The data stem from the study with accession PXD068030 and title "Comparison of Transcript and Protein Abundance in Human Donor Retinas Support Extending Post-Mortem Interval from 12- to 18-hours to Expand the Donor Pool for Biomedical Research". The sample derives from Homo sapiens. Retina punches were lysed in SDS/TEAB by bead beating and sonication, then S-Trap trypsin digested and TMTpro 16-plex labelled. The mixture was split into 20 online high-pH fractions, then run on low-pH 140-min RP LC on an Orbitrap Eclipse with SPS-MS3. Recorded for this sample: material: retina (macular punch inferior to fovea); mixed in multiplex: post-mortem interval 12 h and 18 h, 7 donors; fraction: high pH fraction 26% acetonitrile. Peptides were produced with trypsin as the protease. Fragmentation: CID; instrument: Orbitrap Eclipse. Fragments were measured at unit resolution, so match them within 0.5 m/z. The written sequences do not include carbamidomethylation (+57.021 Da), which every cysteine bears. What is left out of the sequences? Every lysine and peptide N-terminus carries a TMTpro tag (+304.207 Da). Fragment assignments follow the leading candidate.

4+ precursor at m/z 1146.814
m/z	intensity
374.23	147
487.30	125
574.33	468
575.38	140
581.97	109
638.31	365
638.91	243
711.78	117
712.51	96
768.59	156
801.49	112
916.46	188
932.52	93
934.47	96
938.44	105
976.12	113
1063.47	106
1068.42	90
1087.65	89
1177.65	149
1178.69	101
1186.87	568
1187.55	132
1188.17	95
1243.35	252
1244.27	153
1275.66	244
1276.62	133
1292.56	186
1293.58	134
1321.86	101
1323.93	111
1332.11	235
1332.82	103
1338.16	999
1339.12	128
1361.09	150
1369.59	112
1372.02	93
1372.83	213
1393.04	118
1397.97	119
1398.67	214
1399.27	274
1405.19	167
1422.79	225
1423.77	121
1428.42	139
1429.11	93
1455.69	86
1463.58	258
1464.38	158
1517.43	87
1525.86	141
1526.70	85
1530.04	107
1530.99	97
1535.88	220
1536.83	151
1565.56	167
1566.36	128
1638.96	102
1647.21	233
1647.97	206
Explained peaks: 374.23 = y3 +AQR; 487.30 = y4 +L; 574.33 = y5 +S; 801.49 = y7 +NI; 916.46 = y8 +D; 1063.47 = y9 +F; 1177.65 = y10 +N; 1292.56 = y11 +D; 1455.69 = y12 +Y; 1526.70 = y13 +A; 1398.67 = y36+++; 934.47 = b6; 1275.66 = b9 +NNL; 638.31 = b9++; 1422.79 = b10 +F; 1535.88 = b11 +I; 1186.87 = b18++; 1243.35 = b19++ +L; 1321.86 = b20++ +R[Deamidated]; 1530.04 = b24++; 1565.56 = b25++ +A; 575.38 = y5 isotope; 1178.69 = y10 isotope; 1276.62 = b9 isotope; 1293.58 = y11 isotope; 1423.77 = b10 isotope; 1536.83 = b11 isotope
Match: SVNESLNNLFITEEDYQALR[Deamidated]TSIDAYDNFDNISLAQR, 0.30
Observed mass: 4583.227 Da